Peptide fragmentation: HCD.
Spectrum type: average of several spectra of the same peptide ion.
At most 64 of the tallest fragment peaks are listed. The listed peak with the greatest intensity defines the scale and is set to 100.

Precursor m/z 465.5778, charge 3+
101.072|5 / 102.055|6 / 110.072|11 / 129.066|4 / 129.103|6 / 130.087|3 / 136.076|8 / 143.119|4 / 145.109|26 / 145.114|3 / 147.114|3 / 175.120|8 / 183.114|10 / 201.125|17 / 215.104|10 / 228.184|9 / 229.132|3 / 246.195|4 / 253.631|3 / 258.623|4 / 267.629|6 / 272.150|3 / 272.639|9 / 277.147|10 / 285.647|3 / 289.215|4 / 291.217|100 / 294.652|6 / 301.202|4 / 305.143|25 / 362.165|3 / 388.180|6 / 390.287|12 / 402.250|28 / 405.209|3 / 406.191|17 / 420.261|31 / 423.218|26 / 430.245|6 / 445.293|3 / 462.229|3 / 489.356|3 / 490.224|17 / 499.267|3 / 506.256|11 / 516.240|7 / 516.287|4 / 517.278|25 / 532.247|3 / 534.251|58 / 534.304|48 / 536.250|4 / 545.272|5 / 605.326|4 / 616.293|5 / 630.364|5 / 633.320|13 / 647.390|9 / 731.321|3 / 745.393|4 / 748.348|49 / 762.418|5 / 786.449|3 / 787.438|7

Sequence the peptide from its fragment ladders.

The precursor's neutral mass is 1393.712 Da, given m/z 465.5778 and charge 3+.

y ladder as read from the C-terminus, with water plus a proton (19.018) as the base:
y1 291.217: +272.199 = K(+144.10)
y2 420.261: +129.044 = E
y3 534.304: +114.043 = N
y4 647.390: +113.086 = L/I
y5 762.418: +115.028 = D
Last y -> MH+ (whole peptide): 632.30 = unidentified residues

Reading the b ions from the N-terminus, with a proton (1.007) as the start:
b? 305.143: +304.136 = a gap, perhaps C + G, after taking off the terminal +144.10
b? 406.191: +101.048 = T
b? 534.251: +128.060 = Q
b? 633.320: +99.069 = V
b? 748.348: +115.028 = D

Result: [304.136]TQVDLNEK[iTRAQ4plex], incomplete where a mass is shown. Read L as L or I.

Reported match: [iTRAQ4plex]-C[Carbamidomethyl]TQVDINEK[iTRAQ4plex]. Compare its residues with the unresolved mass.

304.136: [iTRAQ4plex]-C[Carbamidomethyl], 304.133 by calculation
Calculated mass 1393.711 Da; observed 1393.712 Da.

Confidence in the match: very strong
Peak assignments: y1 = 291.217, b3 = 534.251, b5 = 748.348, y3 = 534.304, y2 = 420.261, y2-18 = 402.250, tag ion = 145.109, y3-17 = 517.278, b1 = 305.143, b2 = 406.191, b4 = 633.320, a3 = 506.256, internal-VD = 215.104, a1 = 277.147, y4 = 647.390, b3-18 = 516.240, b2-18 = 388.180, imm E = 102.055, y4-17 = 630.364, y5 = 762.418, b4-17 = 616.293, imm Q = 101.072, y5-17 = 745.393, a4 = 605.326, y3-18 = 516.287, b5-17 = 731.321